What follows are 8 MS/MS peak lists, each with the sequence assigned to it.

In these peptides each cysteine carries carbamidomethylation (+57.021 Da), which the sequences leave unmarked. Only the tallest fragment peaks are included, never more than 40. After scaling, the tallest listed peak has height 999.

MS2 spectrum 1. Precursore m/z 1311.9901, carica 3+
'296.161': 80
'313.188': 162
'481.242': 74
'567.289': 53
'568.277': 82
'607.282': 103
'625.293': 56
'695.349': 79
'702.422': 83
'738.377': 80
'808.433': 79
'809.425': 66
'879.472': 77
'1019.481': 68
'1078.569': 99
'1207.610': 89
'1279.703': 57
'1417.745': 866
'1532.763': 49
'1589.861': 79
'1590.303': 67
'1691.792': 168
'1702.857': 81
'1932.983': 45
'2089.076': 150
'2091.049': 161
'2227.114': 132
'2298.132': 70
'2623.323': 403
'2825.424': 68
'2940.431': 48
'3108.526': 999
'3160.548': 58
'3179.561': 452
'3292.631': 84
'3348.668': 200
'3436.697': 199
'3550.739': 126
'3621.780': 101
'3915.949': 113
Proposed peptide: QALANSGLAPADIDAVEAHGTGTALGDPIEAQALQATYGR
Probability: 90%
Monoisotopic mass: 3932.9504 Da | Matched intensity: 71% | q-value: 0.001 | Protein match: Erythronolide synthase, modules 1 and 2 (eryA4, A0ABY3YT70)
Annotated peaks:
'296.161': 80 [b3-NH3]
'313.188': 162 [b3]
'481.242': 74 [b5-NH3]
'567.289': 53 [y5]
'568.277': 82 [b6-NH3]
'607.282': 103 [?]
'625.293': 56 [b7-NH3]
'695.349': 79 [y6]
'702.422': 83 [?]
'738.377': 80 [b8-NH3]
'808.433': 79 [y7]
'809.425': 66 [b9-NH3]
'879.472': 77 [y8]
'1019.481': 68 [?]
'1078.569': 99 [y10]
'1207.610': 89 [y11]
'1279.703': 57 [?]
'1417.745': 866 [y13]
'1532.763': 49 [y14]
'1589.861': 79 [?]
'1590.303': 67 [y32 2+]
'1691.792': 168 [?]
'1702.857': 81 [?]
'1932.983': 45 [?]
'2089.076': 150 [?]
'2091.049': 161 [?]
'2227.114': 132 [y22]
'2298.132': 70 [y23]
'2623.323': 403 [?]
'2825.424': 68 [y28]
'2940.431': 48 [y29]
'3108.526': 999 [y31]
'3160.548': 58 [?]
'3179.561': 452 [y32]
'3292.631': 84 [y33]
'3348.668': 200 [?]
'3436.697': 199 [y35]
'3550.739': 126 [y36]
'3621.780': 101 [y37]
'3915.949': 113 [?]

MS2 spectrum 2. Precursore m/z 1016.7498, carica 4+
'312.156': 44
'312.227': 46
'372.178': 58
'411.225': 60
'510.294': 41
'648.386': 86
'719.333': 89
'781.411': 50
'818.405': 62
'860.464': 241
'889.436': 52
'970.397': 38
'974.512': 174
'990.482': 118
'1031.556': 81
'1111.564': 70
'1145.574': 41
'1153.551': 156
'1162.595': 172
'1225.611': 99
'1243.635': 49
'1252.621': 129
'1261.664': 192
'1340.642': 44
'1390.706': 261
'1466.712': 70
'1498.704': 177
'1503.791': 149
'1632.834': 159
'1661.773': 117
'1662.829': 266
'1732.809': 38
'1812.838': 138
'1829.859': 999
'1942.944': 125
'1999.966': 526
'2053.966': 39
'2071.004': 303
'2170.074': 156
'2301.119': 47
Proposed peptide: VVLFNNSSLGMVELEMMVAGLPAYGTDNHNPDFAAIAR
Probability: 99%
Monoisotopic mass: 4062.9642 Da | Matched intensity: 76% | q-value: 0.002 | Protein match: Pyruvate dehydrogenase (Ubiquinone) (poxB, A0ABY3YVT6)
Annotated peaks:
'312.156': 44 [?]
'312.227': 46 [b3]
'372.178': 58 [int. ELE]
'411.225': 60 [?]
'510.294': 41 [?]
'648.386': 86 [y6]
'719.333': 89 [?]
'781.411': 50 [?]
'818.405': 62 [?]
'860.464': 241 [y8]
'889.436': 52 [?]
'970.397': 38 [?]
'974.512': 174 [?]
'990.482': 118 [?]
'1031.556': 81 [b10]
'1111.564': 70 [y10]
'1145.574': 41 [b11-NH3]
'1153.551': 156 [?]
'1162.595': 172 [b11]
'1225.611': 99 [y11]
'1243.635': 49 [?]
'1252.621': 129 [?]
'1261.664': 192 [b12]
'1340.642': 44 [y12]
'1390.706': 261 [b13]
'1466.712': 70 [?]
'1498.704': 177 [y14]
'1503.791': 149 [b14]
'1632.834': 159 [b15]
'1661.773': 117 [y15]
'1662.829': 266 [?]
'1732.809': 38 [y16]
'1812.838': 138 [y17-NH3]
'1829.859': 999 [y17]
'1942.944': 125 [y18]
'1999.966': 526 [y19]
'2053.966': 39 [y20-NH3]
'2071.004': 303 [y20]
'2170.074': 156 [y21]
'2301.119': 47 [y22]

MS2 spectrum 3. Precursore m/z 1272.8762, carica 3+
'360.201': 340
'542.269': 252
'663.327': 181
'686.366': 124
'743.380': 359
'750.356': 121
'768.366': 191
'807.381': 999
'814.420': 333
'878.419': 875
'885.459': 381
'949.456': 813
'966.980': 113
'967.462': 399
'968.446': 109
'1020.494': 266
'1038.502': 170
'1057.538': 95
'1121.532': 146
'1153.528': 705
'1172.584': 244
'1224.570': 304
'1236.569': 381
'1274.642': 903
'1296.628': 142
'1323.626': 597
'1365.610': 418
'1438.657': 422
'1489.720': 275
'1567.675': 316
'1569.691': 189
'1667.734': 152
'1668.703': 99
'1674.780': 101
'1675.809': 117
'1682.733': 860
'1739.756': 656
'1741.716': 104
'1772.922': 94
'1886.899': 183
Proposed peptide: AGGAERPEGAAADAVDEDGPQDADDAEDTAAAGSGM(+15.99)VGQR
Probability: 99%
Monoisotopic mass: 3815.6049 Da | Matched intensity: 79% | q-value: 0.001 | Protein match: Protein-export membrane protein SecF (secF, A0ABY3ZA71)
Annotated peaks:
'360.201': 340 [y3]
'542.269': 252 [b6]
'663.327': 181 [y6]
'686.366': 124 [y7-CH4SO]
'743.380': 359 [y8-CH4SO]
'750.356': 121 [y7]
'768.366': 191 [b8]
'807.381': 999 [y8]
'814.420': 333 [y9-CH4SO]
'878.419': 875 [y9]
'885.459': 381 [y10-CH4SO]
'949.456': 813 [y10]
'966.980': 113 [?]
'967.462': 399 [b11]
'968.446': 109 [?]
'1020.494': 266 [y11]
'1038.502': 170 [b12]
'1057.538': 95 [y12-CH4SO]
'1121.532': 146 [y12]
'1153.528': 705 [b13]
'1172.584': 244 [y13-CH4SO]
'1224.570': 304 [b14]
'1236.569': 381 [y13]
'1274.642': 903 [?]
'1296.628': 142 [?]
'1323.626': 597 [b15]
'1365.610': 418 [y14]
'1438.657': 422 [b16]
'1489.720': 275 [?]
'1567.675': 316 [?]
'1569.691': 189 [?]
'1667.734': 152 [?]
'1668.703': 99 [?]
'1674.780': 101 [?]
'1675.809': 117 [?]
'1682.733': 860 [b18]
'1739.756': 656 [b19]
'1741.716': 104 [?]
'1772.922': 94 [?]
'1886.899': 183 [?]

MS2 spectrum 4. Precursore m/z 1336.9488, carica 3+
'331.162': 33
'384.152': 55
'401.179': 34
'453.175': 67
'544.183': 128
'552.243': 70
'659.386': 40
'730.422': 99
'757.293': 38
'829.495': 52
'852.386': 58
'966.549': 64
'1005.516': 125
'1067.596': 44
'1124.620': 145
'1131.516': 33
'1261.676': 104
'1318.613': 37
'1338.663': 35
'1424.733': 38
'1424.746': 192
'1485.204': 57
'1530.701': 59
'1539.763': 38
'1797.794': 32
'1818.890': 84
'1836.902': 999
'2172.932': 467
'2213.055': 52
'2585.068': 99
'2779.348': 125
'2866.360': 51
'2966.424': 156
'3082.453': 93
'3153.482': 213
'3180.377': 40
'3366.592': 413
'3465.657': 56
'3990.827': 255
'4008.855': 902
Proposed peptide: (-17.03)-QSANCVGGVADTSPGAWRPYDPAEDYHGTHVAGTIAAAR
Probability: 99%
Monoisotopic mass: 4007.8245 Da | Matched intensity: 76% | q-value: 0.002 | Protein match: Thermophilic serine proteinase (SRIMR7_31970, A0ABY3Z8Z8)
Annotated peaks:
'331.162': 33 [?]
'384.152': 55 [b4]
'401.179': 34 [?]
'453.175': 67 [?]
'544.183': 128 [b5]
'552.243': 70 [?]
'659.386': 40 [y7]
'730.422': 99 [y8]
'757.293': 38 [b8]
'829.495': 52 [y9]
'852.386': 58 [?]
'966.549': 64 [y10]
'1005.516': 125 [?]
'1067.596': 44 [y11]
'1124.620': 145 [y12]
'1131.516': 33 [?]
'1261.676': 104 [y13]
'1318.613': 37 [?]
'1338.663': 35 [?]
'1424.733': 38 [y14]
'1424.746': 192 [?]
'1485.204': 57 [?]
'1530.701': 59 [?]
'1539.763': 38 [y15]
'1797.794': 32 [b18]
'1818.890': 84 [y18-H2O]
'1836.902': 999 [y18]
'2172.932': 467 [b21]
'2213.055': 52 [?]
'2585.068': 99 [?]
'2779.348': 125 [y26]
'2866.360': 51 [y27]
'2966.424': 156 [?]
'3082.453': 93 [y29]
'3153.482': 213 [y30]
'3180.377': 40 [b30]
'3366.592': 413 [y33]
'3465.657': 56 [y34]
'3990.827': 255 [?]
'4008.855': 902 [prec]

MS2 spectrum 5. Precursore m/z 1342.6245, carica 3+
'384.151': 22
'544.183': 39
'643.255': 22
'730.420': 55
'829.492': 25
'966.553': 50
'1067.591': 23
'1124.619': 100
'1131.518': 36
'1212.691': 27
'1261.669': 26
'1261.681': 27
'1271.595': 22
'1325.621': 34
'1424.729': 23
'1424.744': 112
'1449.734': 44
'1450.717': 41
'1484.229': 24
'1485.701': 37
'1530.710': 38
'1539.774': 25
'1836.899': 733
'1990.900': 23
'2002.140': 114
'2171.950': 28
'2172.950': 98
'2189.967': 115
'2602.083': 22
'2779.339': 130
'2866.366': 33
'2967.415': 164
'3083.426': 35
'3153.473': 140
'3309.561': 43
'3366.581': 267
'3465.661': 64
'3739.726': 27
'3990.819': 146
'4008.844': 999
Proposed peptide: QSANCVGGVADTSPGAWRPYDPAEDYHGTHVAGTIAAAR
Probability: 90%
Monoisotopic mass: 4024.8511 Da | Matched intensity: 59% | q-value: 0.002 | Protein match: Thermophilic serine proteinase (SRIMR7_31970, A0ABY3Z8Z8)
Annotated peaks:
'384.151': 22 [b4-NH3]
'544.183': 39 [b5-NH3]
'643.255': 22 [b6-NH3]
'730.420': 55 [y8]
'829.492': 25 [y9]
'966.553': 50 [y10]
'1067.591': 23 [y11]
'1124.619': 100 [y12]
'1131.518': 36 [?]
'1212.691': 27 [?]
'1261.669': 26 [?]
'1261.681': 27 [y13]
'1271.595': 22 [?]
'1325.621': 34 [?]
'1424.729': 23 [?]
'1424.744': 112 [y14]
'1449.734': 44 [?]
'1450.717': 41 [?]
'1484.229': 24 [y28 2+]
'1485.701': 37 [?]
'1530.710': 38 [?]
'1539.774': 25 [y15]
'1836.899': 733 [y18]
'1990.900': 23 [?]
'2002.140': 114 [?]
'2171.950': 28 [b21-H2O]
'2172.950': 98 [b21-NH3]
'2189.967': 115 [b21]
'2602.083': 22 [?]
'2779.339': 130 [y26]
'2866.366': 33 [y27]
'2967.415': 164 [y28]
'3083.426': 35 [?]
'3153.473': 140 [y30]
'3309.561': 43 [y32]
'3366.581': 267 [y33]
'3465.661': 64 [y34]
'3739.726': 27 [y36]
'3990.819': 146 [?]
'4008.844': 999 [?]

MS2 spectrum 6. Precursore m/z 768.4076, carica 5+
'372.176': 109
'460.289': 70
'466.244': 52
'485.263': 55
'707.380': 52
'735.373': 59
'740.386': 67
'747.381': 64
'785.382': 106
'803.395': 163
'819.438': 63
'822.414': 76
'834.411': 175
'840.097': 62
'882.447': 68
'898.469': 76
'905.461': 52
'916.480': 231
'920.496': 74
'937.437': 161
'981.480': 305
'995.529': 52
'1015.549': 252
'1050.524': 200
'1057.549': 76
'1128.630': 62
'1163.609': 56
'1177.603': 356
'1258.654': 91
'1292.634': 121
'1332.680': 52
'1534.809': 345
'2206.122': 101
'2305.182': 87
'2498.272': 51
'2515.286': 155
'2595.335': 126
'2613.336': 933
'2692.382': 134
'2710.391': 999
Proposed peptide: SEKPPYTIVIPPPNVTGSLHLGHAFQHTLMDALTR
Probability: 90%
Monoisotopic mass: 3837.0036 Da | Matched intensity: 59% | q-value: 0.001 | Protein match: Valine--tRNA ligase (valS, A0ABY3Z8G7)
Annotated peaks:
'372.176': 109 [?]
'460.289': 70 [y4]
'466.244': 52 [?]
'485.263': 55 [?]
'707.380': 52 [?]
'735.373': 59 [?]
'740.386': 67 [?]
'747.381': 64 [?]
'785.382': 106 [b7-H2O]
'803.395': 163 [b7]
'819.438': 63 [y7]
'822.414': 76 [?]
'834.411': 175 [?]
'840.097': 62 [?]
'882.447': 68 [?]
'898.469': 76 [b8-H2O]
'905.461': 52 [?]
'916.480': 231 [b8]
'920.496': 74 [y8]
'937.437': 161 [?]
'981.480': 305 [?]
'995.529': 52 [?]
'1015.549': 252 [b9]
'1050.524': 200 [?]
'1057.549': 76 [y9]
'1128.630': 62 [b10]
'1163.609': 56 [?]
'1177.603': 356 [?]
'1258.654': 91 [y23 2+]
'1292.634': 121 [?]
'1332.680': 52 [y11]
'1534.809': 345 [?]
'2206.122': 101 [y20]
'2305.182': 87 [y21]
'2498.272': 51 [y23-H2O]
'2515.286': 155 [?]
'2595.335': 126 [y24-H2O]
'2613.336': 933 [y24]
'2692.382': 134 [y25-H2O]
'2710.391': 999 [y25]

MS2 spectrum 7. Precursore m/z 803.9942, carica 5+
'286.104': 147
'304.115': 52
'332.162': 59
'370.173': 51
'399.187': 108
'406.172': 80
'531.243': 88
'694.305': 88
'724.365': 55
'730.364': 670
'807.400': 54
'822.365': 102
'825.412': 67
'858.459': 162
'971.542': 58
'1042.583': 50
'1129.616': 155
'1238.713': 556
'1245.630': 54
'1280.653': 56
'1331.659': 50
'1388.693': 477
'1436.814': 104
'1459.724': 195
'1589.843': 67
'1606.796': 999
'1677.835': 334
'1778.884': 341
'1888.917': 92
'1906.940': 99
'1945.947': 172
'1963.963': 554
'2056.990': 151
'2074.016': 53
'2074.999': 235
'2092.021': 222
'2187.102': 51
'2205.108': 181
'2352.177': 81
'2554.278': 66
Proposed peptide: DTSINYQPTGSGAGITTFLQGQTAFAGSDSALKPEEVEK
Probability: 99%
Monoisotopic mass: 4014.9334 Da | Matched intensity: 82% | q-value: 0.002 | Protein match: Phosphate-binding protein (pstS1, A0ABY3Z5U7)
Annotated peaks:
'286.104': 147 [b3-H2O]
'304.115': 52 [b3]
'332.162': 59 [?]
'370.173': 51 [?]
'399.187': 108 [b4-H2O]
'406.172': 80 [int. NYQ]
'531.243': 88 [b5]
'694.305': 88 [b6]
'724.365': 55 [?]
'730.364': 670 [y6]
'807.400': 54 [?]
'822.365': 102 [b7]
'825.412': 67 [?]
'858.459': 162 [y7]
'971.542': 58 [y8]
'1042.583': 50 [y9]
'1129.616': 155 [y10]
'1238.713': 556 [?]
'1245.630': 54 [?]
'1280.653': 56 [?]
'1331.659': 50 [y12]
'1388.693': 477 [y13]
'1436.814': 104 [?]
'1459.724': 195 [y14]
'1589.843': 67 [?]
'1606.796': 999 [y15]
'1677.835': 334 [y16]
'1778.884': 341 [y17]
'1888.917': 92 [y18-H2O]
'1906.940': 99 [y18]
'1945.947': 172 [y19-H2O]
'1963.963': 554 [y19]
'2056.990': 151 [?]
'2074.016': 53 [y20-H2O]
'2074.999': 235 [y20-NH3]
'2092.021': 222 [y20]
'2187.102': 51 [y21-H2O]
'2205.108': 181 [y21]
'2352.177': 81 [y22]
'2554.278': 66 [y24]

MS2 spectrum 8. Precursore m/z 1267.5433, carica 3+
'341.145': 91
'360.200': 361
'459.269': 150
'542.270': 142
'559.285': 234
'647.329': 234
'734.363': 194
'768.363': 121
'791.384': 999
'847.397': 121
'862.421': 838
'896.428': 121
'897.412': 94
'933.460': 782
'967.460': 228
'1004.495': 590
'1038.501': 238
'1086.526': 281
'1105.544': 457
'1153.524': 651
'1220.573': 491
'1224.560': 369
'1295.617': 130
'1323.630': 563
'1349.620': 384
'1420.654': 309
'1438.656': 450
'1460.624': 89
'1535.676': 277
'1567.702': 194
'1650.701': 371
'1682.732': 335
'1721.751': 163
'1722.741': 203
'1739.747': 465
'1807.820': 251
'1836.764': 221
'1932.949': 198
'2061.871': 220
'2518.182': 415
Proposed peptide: AGGAERPEGAAADAVDEDGPQDADDAEDTAAAGSGMVGQR
Probability: 99%
Monoisotopic mass: 3799.6100 Da | Matched intensity: 84% | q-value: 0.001 | Protein match: Protein-export membrane protein SecF (secF, A0ABY3ZA71)
Annotated peaks:
'341.145': 91 [int. PQD]
'360.200': 361 [y3]
'459.269': 150 [y4]
'542.270': 142 [b6]
'559.285': 234 [?]
'647.329': 234 [y6]
'734.363': 194 [y7]
'768.363': 121 [b8]
'791.384': 999 [y8]
'847.397': 121 [?]
'862.421': 838 [y9]
'896.428': 121 [b10]
'897.412': 94 [?]
'933.460': 782 [y10]
'967.460': 228 [b11]
'1004.495': 590 [y11]
'1038.501': 238 [b12]
'1086.526': 281 [?]
'1105.544': 457 [y12]
'1153.524': 651 [b13]
'1220.573': 491 [y13]
'1224.560': 369 [b14]
'1295.617': 130 [?]
'1323.630': 563 [b15]
'1349.620': 384 [y14]
'1420.654': 309 [y15]
'1438.656': 450 [b16]
'1460.624': 89 [?]
'1535.676': 277 [y16]
'1567.702': 194 [b17]
'1650.701': 371 [y17]
'1682.732': 335 [b18]
'1721.751': 163 [y18]
'1722.741': 203 [y18 13C]
'1739.747': 465 [b19]
'1807.820': 251 [?]
'1836.764': 221 [?]
'1932.949': 198 [?]
'2061.871': 220 [y21]
'2518.182': 415 [?]

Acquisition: The specimen is from Streptomyces rimosus subsp. rimosus. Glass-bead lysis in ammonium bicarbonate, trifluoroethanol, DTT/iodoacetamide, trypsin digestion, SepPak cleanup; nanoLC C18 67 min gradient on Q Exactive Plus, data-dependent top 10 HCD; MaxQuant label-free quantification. enzyme=trypsin. Fragment m/z values are singly charged equivalents where a charge could be assigned, and as recorded otherwise.